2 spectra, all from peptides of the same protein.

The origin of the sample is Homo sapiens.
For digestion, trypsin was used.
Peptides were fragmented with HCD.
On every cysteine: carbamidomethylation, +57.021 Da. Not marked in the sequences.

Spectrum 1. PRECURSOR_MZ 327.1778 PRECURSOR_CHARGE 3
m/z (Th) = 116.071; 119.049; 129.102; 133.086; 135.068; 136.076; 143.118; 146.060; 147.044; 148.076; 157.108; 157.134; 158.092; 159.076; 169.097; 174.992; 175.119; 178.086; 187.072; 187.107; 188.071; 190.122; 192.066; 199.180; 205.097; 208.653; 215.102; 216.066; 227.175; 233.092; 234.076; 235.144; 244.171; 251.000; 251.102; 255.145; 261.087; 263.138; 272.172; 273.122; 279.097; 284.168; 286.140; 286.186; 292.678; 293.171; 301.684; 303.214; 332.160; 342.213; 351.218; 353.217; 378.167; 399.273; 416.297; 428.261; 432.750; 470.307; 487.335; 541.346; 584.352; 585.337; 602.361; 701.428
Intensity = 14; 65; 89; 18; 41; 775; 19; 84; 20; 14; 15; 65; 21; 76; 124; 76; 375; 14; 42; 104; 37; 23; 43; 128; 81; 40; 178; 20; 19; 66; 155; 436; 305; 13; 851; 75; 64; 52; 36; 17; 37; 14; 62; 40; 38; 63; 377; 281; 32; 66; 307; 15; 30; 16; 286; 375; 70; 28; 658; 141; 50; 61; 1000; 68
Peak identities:
175.119: y1 +R
303.214: y2 +K
416.297: y3 +L
208.653: y3(2+)
487.335: y4 +A
244.171: y4(2+)
602.361: y5 +D
301.684: y5(2+)
701.428: y6 +V
351.218: y6(2+)
432.750: y7(2+) +Y
279.097: b2 +N[+0.9840]Y
378.167: b3 +V
157.108: y1-18
158.092: y1-17
286.186: y2-17
399.273: y3-17
470.307: y4-17
584.352: y5-18
585.337: y5-17
292.678: y5-18(2+)
293.171: y5-17(2+)
342.213: y6-18(2+)
261.087: b2-18
251.102: a2
159.076: internal DA-28
187.072: internal DA
187.107: internal VD-28
215.102: internal VD
235.144: internal YV-28
263.138: internal YV
286.140: internal VDA
136.076: imm. Y
Shortlist:
1. N[+0.9840]YVDALKR (99%)

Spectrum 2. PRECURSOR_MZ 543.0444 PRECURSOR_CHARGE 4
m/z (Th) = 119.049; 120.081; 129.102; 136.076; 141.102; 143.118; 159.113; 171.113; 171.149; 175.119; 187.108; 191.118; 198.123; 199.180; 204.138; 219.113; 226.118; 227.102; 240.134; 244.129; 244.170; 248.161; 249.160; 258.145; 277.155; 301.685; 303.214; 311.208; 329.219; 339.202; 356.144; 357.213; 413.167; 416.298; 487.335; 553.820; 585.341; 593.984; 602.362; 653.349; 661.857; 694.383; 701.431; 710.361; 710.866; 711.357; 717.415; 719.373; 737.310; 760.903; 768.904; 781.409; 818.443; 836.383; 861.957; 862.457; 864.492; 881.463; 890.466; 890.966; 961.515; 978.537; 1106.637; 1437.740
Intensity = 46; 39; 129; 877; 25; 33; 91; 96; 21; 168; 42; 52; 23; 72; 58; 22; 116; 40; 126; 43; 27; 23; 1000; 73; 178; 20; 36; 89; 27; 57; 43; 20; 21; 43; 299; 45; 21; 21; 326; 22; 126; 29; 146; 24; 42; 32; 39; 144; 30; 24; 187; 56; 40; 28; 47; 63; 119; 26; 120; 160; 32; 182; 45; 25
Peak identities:
175.119: y1 +R
303.214: y2 +K
416.298: y3 +L
487.335: y4 +A
244.170: y4(2+)
602.362: y5 +D
301.685: y5(2+)
701.431: y6 +V
864.492: y7 +Y
978.537: y8 +N
1106.637: y9 +K
553.820: y9(2+)
661.857: y11(2+) +SE
1437.740: y12 +D
719.373: y12(2+)
768.904: y13(2+) +V
818.443: y14(2+) +V
861.957: y15(2+) +S
890.466: y16(2+) +G
593.984: y16(3+)
277.155: b2 +YI
585.341: y5-17
961.515: y8-17
710.361: y12-18(2+)
881.463: y16-18(2+)
249.160: a2
143.118: internal LG-28
159.113: internal SV-28
171.113: internal LG
187.108: internal SV
226.118: internal GSV-18
240.134: internal EK-18
244.129: internal GSV
258.145: internal EK
357.213: internal LGSV
136.076: imm. Y
710.866: y12-18(2+) isotope
862.457: y15(2+) isotope
890.966: y16(2+) isotope
Shortlist:
1. YILGSVVDSEKNYVDALKR (99%)

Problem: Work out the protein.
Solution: Rho guanine nucleotide exchange factor 10 (ARHGEF10, O15013).

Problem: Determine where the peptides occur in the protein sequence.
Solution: YILGSVVDSEKNYVDALKR (424-442), NYVDALKR (435-442).

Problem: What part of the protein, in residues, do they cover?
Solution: They cover 1% of the protein, 19 of its 1369 residues.